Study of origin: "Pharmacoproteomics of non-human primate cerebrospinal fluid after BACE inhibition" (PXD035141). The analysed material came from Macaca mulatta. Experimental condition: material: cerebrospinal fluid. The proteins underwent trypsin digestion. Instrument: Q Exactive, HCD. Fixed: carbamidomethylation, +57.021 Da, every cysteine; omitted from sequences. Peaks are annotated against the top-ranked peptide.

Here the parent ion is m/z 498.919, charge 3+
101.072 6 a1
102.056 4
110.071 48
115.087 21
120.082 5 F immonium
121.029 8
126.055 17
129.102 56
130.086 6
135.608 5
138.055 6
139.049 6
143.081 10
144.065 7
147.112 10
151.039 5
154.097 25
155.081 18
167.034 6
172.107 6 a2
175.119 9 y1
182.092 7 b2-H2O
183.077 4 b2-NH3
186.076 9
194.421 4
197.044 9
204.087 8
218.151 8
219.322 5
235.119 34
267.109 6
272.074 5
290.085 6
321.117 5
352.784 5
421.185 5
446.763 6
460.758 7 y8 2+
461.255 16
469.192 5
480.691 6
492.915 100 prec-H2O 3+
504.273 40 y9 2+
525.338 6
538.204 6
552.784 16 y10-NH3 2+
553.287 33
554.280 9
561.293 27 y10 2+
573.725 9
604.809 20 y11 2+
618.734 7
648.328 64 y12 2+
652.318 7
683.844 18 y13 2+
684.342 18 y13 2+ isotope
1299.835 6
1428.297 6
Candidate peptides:
1. QASSNSLRGQGSFR: high
Elemental formula: C60H99N23O22
Calculated monoisotopic mass: 1493.7335 Da
Share of listed intensity explained: 42%
Backbone bonds with an ion: 7 of 13
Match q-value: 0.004
Protein: Complement component C9 (C9, F7GRY2)
Residues: 260-273
Species: Macaca mulatta
Observed mass: 1493.735 Da
Order taken from the database: L7-F13